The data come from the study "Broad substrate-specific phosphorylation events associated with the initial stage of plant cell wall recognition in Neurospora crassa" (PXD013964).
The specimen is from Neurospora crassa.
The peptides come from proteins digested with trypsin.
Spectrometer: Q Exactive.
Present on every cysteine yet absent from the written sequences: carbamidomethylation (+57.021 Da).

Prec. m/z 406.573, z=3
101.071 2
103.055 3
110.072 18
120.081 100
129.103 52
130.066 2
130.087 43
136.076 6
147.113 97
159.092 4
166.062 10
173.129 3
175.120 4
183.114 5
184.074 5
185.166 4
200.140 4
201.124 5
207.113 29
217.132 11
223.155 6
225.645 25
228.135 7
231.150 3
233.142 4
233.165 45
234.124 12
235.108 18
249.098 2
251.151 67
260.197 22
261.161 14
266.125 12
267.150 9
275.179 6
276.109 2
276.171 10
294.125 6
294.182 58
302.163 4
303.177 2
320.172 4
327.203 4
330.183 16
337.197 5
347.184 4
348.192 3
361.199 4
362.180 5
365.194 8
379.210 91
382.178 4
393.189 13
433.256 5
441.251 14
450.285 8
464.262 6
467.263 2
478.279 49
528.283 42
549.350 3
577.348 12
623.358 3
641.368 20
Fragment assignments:
mz,ion
120.081,imm F
147.113,y1
379.210,b3
251.151,b2
294.182,y2
129.103,y1-H2O
478.279,b4
130.087,y1-NH3
528.283,y4
207.113,internal SF-CO
641.368,y5
235.108,internal SF
110.072,imm H
330.183,internal ISF-H2O
441.251,y3
577.348,b5
266.125,internal HQ
276.171,y2-H2O
450.285,a4
365.194,internal HQV
228.135,internal QV
464.262,internal HQVV
223.155,a2
201.124,internal IS
362.180,b3-NH3
183.114,internal IS-H2O
361.199,b3-H2O
382.178,internal SFF
200.140,internal QV-CO
327.203,internal QVV
233.142,b2-H2O
348.192,internal ISF
173.129,internal IS-CO
549.350,a5
623.358,y5-H2O
101.071,imm Q
Proposed sequence: IHQVVISFFK
Confidence: secure
Theoretical neutral mass: 1216.6968 Da
Species: Neurospora crassa